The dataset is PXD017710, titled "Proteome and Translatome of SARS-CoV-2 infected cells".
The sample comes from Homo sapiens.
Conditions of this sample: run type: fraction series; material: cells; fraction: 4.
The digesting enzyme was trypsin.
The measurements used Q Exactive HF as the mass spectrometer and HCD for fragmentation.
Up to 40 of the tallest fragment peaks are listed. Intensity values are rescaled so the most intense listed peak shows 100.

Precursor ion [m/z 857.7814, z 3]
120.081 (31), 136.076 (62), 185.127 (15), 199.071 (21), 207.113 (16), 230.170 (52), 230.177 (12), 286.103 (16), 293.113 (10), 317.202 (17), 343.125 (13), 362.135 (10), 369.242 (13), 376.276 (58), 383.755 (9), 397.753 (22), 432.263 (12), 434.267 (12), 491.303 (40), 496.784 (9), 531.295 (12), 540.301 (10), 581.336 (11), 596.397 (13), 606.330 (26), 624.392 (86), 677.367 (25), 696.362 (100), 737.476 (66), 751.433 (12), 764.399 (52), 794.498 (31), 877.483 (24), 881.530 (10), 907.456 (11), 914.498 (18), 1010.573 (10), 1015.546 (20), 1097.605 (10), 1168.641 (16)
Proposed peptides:
#1 (tmt)-SPPLIGSESAYESFLSADDK(tmt) | 0.99
Modified residues: a TMT 6/10/11-plex tag on the N-terminus and a TMT 6/10/11-plex tag on K20
Calculated monoisotopic mass: 2570.3158 Da
Precursor mass error: +2.6 ppm
Organism: Homo sapiens
Peak assignments:
ion	m/z
b(4)	624.392
b(5)	737.476
immonium Y	136.076
y(1)	376.276
intact tag	230.170
y(5)	764.399
y(2)	491.303
immonium F	120.081
b(6)	794.498
y(3)	606.330
y(4)	677.367
y(6)	877.483
b(1)	317.202
b(10)	1168.641
a(4)	596.397
b(8)	1010.573
internal-YE	293.113
b(9)	1097.605
b(7)	881.530